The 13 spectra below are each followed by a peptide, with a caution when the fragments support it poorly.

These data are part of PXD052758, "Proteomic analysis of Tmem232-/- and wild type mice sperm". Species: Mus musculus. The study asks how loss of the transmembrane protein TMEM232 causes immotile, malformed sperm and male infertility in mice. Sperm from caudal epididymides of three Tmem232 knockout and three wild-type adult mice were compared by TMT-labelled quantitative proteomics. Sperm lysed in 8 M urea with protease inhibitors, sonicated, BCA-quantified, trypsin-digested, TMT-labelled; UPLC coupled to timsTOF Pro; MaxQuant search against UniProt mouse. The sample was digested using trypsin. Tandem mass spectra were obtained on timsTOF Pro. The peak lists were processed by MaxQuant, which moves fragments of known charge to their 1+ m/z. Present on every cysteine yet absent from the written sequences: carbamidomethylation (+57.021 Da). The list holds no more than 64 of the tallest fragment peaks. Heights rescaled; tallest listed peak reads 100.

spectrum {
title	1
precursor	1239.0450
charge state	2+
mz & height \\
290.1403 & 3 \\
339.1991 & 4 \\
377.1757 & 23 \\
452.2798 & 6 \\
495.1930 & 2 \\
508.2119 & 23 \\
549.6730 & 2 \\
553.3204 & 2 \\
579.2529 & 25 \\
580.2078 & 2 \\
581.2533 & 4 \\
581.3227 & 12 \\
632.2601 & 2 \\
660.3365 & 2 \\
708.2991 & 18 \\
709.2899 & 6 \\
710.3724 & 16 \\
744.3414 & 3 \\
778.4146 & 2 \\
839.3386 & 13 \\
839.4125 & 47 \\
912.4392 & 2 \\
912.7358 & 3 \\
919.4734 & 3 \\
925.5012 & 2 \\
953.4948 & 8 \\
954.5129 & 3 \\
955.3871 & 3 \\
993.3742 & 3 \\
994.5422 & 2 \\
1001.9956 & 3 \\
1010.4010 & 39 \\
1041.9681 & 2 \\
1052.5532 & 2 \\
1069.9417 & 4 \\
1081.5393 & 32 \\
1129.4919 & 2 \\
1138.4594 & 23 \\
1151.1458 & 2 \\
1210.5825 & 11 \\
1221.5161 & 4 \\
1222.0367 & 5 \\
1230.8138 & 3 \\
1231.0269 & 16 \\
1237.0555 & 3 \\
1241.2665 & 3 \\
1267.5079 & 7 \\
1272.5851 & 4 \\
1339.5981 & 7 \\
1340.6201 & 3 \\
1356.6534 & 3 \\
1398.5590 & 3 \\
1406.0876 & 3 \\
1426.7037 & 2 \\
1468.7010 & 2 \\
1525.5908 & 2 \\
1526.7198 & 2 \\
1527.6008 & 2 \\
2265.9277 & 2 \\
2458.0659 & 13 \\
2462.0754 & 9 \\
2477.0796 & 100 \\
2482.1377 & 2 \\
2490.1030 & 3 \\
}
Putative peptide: [Delta:H(2)C(2)]-IAQLEEELEEEQGNMEAMSDR
Est. probability: 90%
Protein: Myosin-11 (Myh11, O08638) | Location: 1738-1758 | Organism: Mus musculus | Measured neutral mass: 2476.075 Da
Matched peaks: y2 = 290.14, b3 = 339.20, y3 = 377.18, b4 = 452.28, y4 = 508.21, y5 = 579.25, b5 = 581.32, y6 = 708.30, b6 = 710.37, y7 = 839.34, b7 = 839.41, y9-NH3 = 993.37, y9 = 1010.40, y18^2 = 1069.94, b9 = 1081.54, y10 = 1138.46, b10 = 1210.58, y11 = 1267.51, y13 = 1525.59, precursor = 2477.08

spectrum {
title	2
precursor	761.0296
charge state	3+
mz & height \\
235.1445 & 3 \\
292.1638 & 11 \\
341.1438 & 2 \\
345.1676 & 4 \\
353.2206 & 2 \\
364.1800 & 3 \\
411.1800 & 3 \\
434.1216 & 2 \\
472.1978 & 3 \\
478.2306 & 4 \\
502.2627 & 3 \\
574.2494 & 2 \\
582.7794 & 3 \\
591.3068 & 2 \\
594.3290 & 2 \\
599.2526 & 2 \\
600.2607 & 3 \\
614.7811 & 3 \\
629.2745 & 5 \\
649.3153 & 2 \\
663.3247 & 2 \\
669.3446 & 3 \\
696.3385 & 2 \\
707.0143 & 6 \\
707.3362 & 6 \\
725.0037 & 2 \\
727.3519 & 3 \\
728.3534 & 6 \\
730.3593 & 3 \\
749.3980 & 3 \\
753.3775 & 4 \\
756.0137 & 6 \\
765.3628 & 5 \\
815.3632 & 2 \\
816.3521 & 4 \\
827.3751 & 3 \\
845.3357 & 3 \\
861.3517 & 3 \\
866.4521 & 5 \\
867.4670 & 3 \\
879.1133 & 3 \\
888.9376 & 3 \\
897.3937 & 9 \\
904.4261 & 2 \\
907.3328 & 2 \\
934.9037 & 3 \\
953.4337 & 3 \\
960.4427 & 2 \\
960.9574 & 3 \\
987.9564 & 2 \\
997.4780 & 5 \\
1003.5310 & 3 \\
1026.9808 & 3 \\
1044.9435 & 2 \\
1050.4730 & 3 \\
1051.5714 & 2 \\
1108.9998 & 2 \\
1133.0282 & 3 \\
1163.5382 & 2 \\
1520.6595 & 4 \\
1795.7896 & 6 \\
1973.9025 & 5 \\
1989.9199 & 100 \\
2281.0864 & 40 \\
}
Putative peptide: YKPVCNQVECHLYLN[Deamidated]QSK
Est. probability: 85%
Measured neutral mass: 2280.067 Da
Matched peaks: b2 = 292.16, internal CHL = 411.18, y8^2 = 502.26, y11^2 = 696.34, y6 = 753.38, y7 = 866.45, y14^2 = 897.39, b15^2 = 960.44, y8 = 1003.53, y9 = 1163.54, y16 = 1989.92

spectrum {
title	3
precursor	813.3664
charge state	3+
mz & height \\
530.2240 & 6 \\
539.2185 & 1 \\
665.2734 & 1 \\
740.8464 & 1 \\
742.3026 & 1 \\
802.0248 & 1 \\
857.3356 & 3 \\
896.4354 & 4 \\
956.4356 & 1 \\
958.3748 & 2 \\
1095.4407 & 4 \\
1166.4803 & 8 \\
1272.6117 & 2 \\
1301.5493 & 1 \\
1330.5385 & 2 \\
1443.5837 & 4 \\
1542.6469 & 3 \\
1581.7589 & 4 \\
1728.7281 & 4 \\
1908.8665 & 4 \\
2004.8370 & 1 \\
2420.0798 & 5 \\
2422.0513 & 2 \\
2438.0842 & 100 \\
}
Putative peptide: M[Oxidation]IAT[Dehydrated]DPDDTHAYNVADFESLSK
Est. probability: 50%
Could also be: M[Oxidation]IATD[Dehydrated]PDDTHAYNVADFESLSK (30%)
Protein: Collagen alpha-1(XII) chain (Col12a1, Q60847) | Location: 1345-1366 | Organism: Mus musculus | Measured neutral mass: 2437.077 Da
Matched peaks for the leading candidate: b5 = 530.22, b10-H2O^2 = 539.22, b12^2 = 665.27, y13^2 = 740.85, b7 = 742.30, b8 = 857.34, y8 = 896.44, b9 = 958.37, b10 = 1095.44, b11 = 1166.48, y11 = 1272.61, b13 = 1443.58, b14 = 1542.65, y14 = 1581.76, b16 = 1728.73, y17 = 1908.87, b18 = 2004.84, precursor = 2438.08

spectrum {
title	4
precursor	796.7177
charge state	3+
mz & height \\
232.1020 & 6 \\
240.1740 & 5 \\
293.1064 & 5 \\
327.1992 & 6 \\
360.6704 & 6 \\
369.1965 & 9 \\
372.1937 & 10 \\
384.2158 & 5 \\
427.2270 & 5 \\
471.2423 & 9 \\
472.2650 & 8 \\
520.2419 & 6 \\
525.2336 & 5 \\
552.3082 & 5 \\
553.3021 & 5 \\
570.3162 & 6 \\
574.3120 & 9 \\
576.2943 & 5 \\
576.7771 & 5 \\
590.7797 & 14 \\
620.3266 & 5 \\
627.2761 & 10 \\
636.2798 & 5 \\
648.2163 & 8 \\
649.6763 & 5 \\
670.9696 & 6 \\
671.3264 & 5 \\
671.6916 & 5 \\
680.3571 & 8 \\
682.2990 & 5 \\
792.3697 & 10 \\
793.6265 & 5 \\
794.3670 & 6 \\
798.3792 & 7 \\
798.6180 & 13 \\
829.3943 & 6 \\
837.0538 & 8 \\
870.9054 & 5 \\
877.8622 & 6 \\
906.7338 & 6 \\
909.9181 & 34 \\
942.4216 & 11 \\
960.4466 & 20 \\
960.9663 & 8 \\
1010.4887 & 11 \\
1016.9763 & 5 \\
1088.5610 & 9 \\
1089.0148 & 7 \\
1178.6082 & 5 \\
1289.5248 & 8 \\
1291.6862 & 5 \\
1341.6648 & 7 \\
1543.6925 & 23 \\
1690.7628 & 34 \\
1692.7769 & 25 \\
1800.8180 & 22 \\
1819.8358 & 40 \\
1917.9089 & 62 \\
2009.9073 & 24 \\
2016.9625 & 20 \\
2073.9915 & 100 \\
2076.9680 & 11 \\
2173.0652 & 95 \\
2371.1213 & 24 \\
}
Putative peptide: SQVGVVQFSDYNREEFQLN[Deamidated]K
Est. probability: 45%
Could also be: SQVGVVQFSDYN[Deamidated]REEFQLNK (30%); SQVGVVQFSDYNREEFQ[Deamidated]LNK (10%)
Protein: Collagen alpha-5(VI) chain (Col6a5, A6H584) | Location: 697-716 | Organism: Mus musculus | Measured neutral mass: 2387.131 Da
Matched peaks for the leading candidate: b4 = 372.19, b6-H2O = 552.31, b6-NH3 = 553.30, b6 = 570.32, y10^2 = 671.33, y14^2 = 909.92, y10 = 1341.66, y12 = 1543.69, y13 = 1690.76, y14-H2O = 1800.82, y15 = 1917.91, y16 = 2016.96, y17 = 2073.99, y18 = 2173.07

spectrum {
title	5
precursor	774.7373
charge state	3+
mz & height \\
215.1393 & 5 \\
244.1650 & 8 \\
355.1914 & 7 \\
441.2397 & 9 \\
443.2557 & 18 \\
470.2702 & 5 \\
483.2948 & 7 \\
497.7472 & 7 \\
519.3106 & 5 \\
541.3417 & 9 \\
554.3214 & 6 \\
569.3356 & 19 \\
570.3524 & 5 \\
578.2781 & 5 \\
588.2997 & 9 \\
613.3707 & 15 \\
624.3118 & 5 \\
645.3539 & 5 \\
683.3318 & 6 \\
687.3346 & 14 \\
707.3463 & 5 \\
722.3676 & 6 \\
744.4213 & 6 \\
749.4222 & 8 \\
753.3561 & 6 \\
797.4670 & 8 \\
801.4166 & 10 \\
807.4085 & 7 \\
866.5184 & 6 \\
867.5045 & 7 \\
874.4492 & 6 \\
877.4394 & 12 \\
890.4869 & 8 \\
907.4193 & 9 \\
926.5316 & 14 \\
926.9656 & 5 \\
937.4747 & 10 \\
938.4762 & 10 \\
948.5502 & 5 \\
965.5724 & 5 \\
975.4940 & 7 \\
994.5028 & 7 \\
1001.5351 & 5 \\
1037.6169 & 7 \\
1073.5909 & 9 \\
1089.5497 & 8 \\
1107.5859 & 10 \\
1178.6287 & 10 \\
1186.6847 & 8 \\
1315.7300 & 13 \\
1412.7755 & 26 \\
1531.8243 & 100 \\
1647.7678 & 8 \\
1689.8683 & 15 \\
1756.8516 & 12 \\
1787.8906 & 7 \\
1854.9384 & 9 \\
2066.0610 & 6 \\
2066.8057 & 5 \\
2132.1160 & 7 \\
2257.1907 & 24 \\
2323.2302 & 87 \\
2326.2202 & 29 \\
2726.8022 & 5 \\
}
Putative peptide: KQNVVPTVVAVGGDVDM[Oxidation]DVLTK plus a sodium ion in place of a proton (+21.982 Da), site not determined
Est. probability: 40%
Measured neutral mass: 2321.190 Da
Matched peaks: b4 = 470.27, b9^2 = 483.29, a5 = 541.34, b5 = 569.34, y6 = 722.37, b7-H2O = 749.42, b8 = 866.52, b17^2 = 874.45, y17^2 = 877.44, y18^2 = 926.97, b9-NH3 = 948.55, b9 = 965.57, y17-CH4SO = 1689.87, y20 = 2066.06

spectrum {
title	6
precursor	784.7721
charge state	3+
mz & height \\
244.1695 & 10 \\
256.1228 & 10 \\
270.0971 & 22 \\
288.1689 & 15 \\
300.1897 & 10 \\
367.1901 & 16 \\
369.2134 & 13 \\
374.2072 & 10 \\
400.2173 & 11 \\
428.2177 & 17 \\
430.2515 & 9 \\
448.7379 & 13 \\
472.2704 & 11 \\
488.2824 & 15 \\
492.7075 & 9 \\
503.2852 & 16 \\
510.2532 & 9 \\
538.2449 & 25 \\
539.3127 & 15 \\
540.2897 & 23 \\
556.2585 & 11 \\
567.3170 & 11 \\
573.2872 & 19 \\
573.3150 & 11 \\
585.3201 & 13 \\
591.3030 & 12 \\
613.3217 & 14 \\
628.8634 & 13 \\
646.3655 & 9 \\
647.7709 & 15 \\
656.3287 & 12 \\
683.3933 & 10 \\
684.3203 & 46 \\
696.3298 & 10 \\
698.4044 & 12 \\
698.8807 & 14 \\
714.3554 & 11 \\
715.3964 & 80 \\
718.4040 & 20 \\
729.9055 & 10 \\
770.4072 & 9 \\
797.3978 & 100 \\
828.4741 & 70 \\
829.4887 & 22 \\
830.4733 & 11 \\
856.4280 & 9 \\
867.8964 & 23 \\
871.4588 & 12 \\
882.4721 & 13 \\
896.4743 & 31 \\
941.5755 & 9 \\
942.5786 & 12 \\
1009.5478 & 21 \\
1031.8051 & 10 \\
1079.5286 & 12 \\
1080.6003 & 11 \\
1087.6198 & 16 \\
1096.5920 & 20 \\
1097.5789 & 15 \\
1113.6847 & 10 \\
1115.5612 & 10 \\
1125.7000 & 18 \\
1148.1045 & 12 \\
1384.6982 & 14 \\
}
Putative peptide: PSELEQIVLSPAFILAAESLPK
Est. probability: 99%
Protein: Collagen alpha-3(VI) chain (Col6a3, E9PWQ3) | Location: 979-1000 | Organism: Mus musculus | Measured neutral mass: 2351.294 Da
Matched peaks: y2 = 244.17, internal VLS = 300.19, internal LSPA = 369.21, b5-H2O = 538.24, b5 = 556.26, y5 = 573.32, y12^2 = 628.86, b6 = 684.32, y7 = 715.40, b7 = 797.40, y8 = 828.47, b8 = 896.47, y9 = 941.58, b9 = 1009.55, b10 = 1096.59

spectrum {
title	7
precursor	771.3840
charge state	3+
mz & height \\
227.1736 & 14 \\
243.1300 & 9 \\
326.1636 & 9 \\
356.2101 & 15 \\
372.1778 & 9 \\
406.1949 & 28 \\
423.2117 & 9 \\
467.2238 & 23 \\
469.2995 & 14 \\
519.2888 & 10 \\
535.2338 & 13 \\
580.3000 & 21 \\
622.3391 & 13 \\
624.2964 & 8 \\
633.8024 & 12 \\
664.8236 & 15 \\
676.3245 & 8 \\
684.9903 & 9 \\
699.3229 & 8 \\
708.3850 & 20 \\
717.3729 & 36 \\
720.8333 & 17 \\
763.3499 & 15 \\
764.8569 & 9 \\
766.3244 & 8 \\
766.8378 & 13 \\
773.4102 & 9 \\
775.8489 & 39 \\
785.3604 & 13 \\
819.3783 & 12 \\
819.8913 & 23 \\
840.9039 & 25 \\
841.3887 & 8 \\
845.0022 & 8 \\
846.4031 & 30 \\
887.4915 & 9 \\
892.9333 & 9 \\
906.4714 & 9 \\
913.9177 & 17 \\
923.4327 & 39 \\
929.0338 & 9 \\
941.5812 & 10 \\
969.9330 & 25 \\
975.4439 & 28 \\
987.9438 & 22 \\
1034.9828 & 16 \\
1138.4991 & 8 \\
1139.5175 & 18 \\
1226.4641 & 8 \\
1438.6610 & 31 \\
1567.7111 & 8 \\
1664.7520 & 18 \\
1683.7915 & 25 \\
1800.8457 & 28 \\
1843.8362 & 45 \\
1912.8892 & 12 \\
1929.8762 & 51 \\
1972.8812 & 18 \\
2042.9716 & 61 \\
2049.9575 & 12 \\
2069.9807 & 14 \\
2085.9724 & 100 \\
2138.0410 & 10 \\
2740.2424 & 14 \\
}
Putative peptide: LLLEYLEEK[Carbamyl]YEEHLYER
Est. probability: 60%
Measured neutral mass: 2311.130 Da
Matched peaks: b2 = 227.17, internal LEY = 406.19, y3 = 467.22, b4 = 469.30, internal EYLE = 535.23, y4 = 580.30, y5 = 717.37, y11-NH3^2 = 775.85, y12^2 = 840.90, y6 = 846.40, y13-NH3^2 = 913.92, y7 = 975.44, y15-NH3^2 = 1034.98, y8 = 1138.50, y10 = 1438.66, y11 = 1567.71, y13 = 1843.84, y14 = 1972.88, y15 = 2085.97, b16 = 2138.04

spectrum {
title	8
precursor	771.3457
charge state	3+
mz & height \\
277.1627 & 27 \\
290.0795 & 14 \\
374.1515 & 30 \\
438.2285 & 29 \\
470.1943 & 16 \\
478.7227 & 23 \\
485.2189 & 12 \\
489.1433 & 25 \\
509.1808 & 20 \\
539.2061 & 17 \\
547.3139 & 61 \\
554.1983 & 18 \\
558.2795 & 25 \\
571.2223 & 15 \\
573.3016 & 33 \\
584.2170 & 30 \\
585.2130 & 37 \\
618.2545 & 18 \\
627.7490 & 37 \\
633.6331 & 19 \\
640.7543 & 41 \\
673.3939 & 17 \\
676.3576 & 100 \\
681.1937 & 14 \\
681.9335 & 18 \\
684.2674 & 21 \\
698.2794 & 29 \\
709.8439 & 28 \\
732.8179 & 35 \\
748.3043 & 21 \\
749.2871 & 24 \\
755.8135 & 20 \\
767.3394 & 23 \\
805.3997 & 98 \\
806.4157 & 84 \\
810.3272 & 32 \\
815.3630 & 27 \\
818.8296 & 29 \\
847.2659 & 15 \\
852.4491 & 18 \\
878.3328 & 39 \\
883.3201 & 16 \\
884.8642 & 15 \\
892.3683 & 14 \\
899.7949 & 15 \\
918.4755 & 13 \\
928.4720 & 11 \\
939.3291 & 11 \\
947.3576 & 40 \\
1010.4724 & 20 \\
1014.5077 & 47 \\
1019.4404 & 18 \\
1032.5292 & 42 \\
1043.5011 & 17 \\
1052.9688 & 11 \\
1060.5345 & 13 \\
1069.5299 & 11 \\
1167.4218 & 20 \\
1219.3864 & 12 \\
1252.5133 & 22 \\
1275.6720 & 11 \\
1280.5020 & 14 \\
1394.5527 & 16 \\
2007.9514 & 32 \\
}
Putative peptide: AGKDDMEMCELNLEETGLTR
Est. probability: 90%
Protein: Unconventional myosin-VI (Myo6, Q64331) | Location: 1196-1215 | Organism: Mus musculus | Measured neutral mass: 2311.015 Da
Matched peaks: internal CE = 290.08, b7^2 = 374.15, b5-NH3 = 470.19, y5 = 547.31, y10^2 = 573.30, b10^2 = 584.22, b6 = 618.25, b11^2 = 640.75, y6 = 676.36, y7 = 805.40, b14-NH3^2 = 810.33, b14^2 = 818.83, b8 = 878.33, y8 = 918.48, y9-H2O = 1014.51, y17-H2O^2 = 1019.44, y9 = 1032.53, b10 = 1167.42, b11 = 1280.50, b12 = 1394.55

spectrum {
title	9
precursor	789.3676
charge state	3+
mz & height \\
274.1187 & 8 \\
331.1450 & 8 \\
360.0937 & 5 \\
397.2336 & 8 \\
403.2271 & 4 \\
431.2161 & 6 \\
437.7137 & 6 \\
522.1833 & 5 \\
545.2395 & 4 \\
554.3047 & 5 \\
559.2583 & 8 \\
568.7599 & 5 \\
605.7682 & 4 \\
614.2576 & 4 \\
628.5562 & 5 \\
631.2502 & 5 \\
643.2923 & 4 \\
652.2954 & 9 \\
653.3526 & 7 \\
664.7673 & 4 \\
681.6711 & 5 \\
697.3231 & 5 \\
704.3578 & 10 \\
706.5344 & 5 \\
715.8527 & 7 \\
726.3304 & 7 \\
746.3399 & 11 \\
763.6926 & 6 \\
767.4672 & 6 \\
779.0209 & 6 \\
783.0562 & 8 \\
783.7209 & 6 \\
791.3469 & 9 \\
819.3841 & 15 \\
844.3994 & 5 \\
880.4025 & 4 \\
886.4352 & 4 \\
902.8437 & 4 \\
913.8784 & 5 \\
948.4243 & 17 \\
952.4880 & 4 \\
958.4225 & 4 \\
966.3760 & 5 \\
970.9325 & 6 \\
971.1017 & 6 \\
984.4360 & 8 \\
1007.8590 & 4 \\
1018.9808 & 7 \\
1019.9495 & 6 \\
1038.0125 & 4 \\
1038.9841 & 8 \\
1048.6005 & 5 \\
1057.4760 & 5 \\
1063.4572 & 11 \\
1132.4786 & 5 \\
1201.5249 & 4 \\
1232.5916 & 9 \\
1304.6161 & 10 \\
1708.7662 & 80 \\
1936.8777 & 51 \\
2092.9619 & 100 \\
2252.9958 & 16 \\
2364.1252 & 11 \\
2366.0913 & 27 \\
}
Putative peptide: unidentified
Measured neutral mass: 2365.081 Da

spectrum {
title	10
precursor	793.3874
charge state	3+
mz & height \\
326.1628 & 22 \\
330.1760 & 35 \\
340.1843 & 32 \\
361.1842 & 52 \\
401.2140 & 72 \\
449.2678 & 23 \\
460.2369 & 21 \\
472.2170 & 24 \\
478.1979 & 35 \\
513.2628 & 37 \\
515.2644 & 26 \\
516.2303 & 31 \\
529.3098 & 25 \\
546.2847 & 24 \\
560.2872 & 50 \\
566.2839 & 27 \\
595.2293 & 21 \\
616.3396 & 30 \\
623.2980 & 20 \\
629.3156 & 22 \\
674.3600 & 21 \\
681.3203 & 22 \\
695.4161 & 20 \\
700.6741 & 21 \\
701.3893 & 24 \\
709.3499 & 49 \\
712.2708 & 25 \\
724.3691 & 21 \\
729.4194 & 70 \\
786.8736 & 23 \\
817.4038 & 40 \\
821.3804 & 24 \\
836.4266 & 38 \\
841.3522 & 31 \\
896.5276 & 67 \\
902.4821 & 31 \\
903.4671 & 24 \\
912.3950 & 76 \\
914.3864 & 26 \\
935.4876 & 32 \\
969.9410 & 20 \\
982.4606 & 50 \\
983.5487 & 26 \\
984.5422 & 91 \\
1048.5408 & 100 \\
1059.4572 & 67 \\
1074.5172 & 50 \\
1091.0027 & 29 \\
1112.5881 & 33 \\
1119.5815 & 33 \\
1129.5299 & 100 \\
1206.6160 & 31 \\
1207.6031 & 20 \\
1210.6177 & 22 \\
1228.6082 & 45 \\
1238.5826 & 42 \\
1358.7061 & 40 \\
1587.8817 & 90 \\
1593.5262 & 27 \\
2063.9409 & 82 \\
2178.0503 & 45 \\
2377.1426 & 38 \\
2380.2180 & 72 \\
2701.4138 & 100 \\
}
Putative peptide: SILHDDCAFLSAFGDLSKPER
Est. probability: 99%
Protein: Endoplasmic reticulum resident protein 44 (Erp44, Q9D1Q6) | Location: 183-203 | Organism: Mus musculus | Measured neutral mass: 2377.140 Da
Matched peaks: y3 = 401.21, y4 = 529.31, y10^2 = 560.29, b5 = 566.28, y5 = 616.34, b6 = 681.32, y6 = 729.42, b7 = 841.35, b8 = 912.40, y9 = 1048.54, b9 = 1059.46, y10 = 1119.58, y11 = 1206.62, y19 = 2178.05

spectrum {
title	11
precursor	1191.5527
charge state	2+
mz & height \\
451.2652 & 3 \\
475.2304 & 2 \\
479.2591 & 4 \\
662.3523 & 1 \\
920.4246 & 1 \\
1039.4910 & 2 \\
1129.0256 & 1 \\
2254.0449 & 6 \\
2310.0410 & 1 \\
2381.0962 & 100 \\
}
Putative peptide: AGPPGVVACTEGTTYVCSVCPAK picked at isotope +1
Est. probability: 60%
Measured neutral mass: 2381.091 Da (M+1 peak)
Matched peaks: a6 = 451.27, y4 = 475.23, b6 = 479.26, y8 = 920.42, b11 = 1039.49, y22 = 2310.04

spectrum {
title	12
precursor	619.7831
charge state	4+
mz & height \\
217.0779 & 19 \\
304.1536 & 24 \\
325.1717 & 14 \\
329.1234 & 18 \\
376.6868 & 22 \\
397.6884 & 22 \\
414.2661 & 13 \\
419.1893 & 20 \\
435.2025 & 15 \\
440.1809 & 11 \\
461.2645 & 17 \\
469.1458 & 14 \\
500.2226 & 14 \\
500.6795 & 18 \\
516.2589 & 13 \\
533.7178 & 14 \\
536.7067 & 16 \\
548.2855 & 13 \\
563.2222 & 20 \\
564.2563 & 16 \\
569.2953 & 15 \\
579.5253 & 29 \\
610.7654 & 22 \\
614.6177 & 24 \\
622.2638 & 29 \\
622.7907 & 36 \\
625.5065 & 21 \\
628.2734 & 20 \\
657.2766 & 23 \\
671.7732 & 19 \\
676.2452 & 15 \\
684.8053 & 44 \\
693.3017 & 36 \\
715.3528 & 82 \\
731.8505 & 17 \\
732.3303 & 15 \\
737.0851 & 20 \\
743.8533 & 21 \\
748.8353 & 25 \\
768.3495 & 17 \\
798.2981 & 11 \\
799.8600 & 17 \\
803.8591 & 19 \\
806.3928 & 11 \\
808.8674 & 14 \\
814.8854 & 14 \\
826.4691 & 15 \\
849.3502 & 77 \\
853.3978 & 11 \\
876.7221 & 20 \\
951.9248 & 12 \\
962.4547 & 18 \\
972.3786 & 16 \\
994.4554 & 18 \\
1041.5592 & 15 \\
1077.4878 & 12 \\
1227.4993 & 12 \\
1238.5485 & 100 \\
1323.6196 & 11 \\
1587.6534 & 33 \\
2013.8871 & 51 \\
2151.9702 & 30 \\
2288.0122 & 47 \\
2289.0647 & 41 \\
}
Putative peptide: STHHLASHGFYEFLN[Ammonia-loss]WFDER
Est. probability: 40%
Measured neutral mass: 2475.103 Da
Matched peaks: y3 = 419.19, internal FYE = 440.18, y9-H2O^2 = 610.77, b13-H2O^2 = 748.84, y6 = 849.35, b8-H2O = 853.40, y7 = 962.45, b11 = 1238.55, y12-H2O = 1587.65, y16 = 2013.89, y18 = 2288.01

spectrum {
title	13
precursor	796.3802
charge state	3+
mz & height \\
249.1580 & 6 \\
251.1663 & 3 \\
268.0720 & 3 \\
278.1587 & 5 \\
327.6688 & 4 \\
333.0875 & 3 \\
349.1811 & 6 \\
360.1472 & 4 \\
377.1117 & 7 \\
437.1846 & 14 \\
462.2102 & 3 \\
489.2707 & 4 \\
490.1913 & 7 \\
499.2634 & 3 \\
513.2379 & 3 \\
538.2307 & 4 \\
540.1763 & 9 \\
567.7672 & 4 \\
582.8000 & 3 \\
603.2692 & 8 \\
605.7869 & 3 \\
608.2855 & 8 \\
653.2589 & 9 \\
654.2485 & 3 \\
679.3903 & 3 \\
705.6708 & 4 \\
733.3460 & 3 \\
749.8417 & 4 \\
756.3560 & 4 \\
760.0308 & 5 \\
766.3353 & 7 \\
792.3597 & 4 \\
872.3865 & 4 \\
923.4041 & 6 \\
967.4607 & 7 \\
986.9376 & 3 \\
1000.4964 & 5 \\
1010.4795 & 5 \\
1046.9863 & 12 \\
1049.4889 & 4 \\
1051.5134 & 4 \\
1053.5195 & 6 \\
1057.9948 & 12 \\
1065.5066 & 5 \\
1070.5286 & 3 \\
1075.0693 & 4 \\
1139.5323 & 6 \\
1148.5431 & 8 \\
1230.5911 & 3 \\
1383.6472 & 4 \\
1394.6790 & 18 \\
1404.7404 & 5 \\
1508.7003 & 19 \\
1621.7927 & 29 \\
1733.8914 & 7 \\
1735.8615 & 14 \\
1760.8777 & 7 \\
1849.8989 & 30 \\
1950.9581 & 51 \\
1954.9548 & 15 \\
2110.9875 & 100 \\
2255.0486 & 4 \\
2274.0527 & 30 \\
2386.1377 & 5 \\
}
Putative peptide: IYCTDLLNN[Deamidated]DLKDSIVCAMK
Est. probability: 75%
Could also be: IYCTDLLN[Deamidated]NDLKDSIVCAMK (20%)
Protein: Sperm acrosome membrane-associated protein 3 (Spaca3, Q9D9X8) | Location: 170-189 | Organism: Mus musculus | Measured neutral mass: 2386.119 Da
Matched peaks for the leading candidate: a2 = 249.16, y2 = 278.16, internal CTD = 377.11, b3 = 437.18, b4 = 538.23, internal YCTD = 540.18, y10^2 = 582.80, y5 = 608.29, b5 = 653.26, b6 = 766.34, y17-NH3^2 = 967.46, b18-NH3^2 = 1046.99, y9 = 1051.51, y12 = 1394.68, y13 = 1508.70, y14 = 1621.79, y16 = 1849.90, y17 = 1950.96, y18 = 2110.99, y19 = 2274.05